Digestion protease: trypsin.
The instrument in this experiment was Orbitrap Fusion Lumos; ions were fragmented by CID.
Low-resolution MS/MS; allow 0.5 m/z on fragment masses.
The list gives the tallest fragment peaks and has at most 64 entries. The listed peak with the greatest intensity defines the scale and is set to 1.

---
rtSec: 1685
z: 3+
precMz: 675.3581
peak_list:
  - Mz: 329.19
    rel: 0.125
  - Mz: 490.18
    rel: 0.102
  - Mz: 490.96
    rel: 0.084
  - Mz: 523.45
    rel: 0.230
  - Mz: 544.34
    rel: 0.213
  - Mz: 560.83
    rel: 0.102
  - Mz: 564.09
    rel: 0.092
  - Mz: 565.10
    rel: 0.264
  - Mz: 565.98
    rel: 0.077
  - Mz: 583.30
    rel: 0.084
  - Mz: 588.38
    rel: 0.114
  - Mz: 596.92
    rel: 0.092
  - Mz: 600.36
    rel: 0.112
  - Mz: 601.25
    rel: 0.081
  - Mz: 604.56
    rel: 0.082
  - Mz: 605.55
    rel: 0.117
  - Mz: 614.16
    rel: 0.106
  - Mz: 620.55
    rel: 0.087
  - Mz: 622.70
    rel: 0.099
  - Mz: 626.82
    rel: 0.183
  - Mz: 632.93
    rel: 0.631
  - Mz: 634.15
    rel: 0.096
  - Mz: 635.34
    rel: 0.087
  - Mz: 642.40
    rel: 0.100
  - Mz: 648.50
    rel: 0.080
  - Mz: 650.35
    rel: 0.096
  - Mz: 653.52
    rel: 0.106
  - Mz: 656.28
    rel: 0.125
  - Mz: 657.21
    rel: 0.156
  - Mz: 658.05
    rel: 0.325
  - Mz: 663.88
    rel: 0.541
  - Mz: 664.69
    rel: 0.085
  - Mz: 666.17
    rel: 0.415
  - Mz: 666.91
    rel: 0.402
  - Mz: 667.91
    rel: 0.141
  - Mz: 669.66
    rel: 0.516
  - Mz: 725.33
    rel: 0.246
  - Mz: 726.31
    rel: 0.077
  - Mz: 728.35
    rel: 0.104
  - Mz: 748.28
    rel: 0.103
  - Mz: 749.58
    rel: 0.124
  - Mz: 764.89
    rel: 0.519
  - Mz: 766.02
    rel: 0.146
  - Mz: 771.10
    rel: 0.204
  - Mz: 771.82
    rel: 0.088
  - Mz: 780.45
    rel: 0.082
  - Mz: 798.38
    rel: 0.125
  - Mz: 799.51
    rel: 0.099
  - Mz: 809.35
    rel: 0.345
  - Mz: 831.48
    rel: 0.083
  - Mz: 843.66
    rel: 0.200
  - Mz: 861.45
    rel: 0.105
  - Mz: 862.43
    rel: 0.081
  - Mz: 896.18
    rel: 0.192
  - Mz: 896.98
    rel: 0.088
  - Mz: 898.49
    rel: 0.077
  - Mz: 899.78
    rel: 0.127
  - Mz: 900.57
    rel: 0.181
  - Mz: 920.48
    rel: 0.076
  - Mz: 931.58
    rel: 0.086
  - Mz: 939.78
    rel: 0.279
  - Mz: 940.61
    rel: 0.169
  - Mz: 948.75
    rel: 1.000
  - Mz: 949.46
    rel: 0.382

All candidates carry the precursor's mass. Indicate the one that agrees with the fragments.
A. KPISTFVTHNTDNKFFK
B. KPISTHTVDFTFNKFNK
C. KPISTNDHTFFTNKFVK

KPISTHTVDFTFNKFNK, labeled B. Matching b and y ions: 9 for A, 14 for B and 8 for C.

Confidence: 0.99
Ion assignments: [(490.18, "b9(2+)"), (523.45, "y8(2+)"), (564.09, "b10(2+)"), (632.93, "y16(3+)"), (650.35, "y5"), (669.66, "p-H2O(3+)"), (749.58, "y12(2+)"), (780.45, "y6-NH3"), (809.35, "b14(2+)"), (843.66, "y14(2+)"), (898.49, "y7"), (939.78, "b16(2+) or y16-H2O(2+)"), (948.75, "y16(2+)")]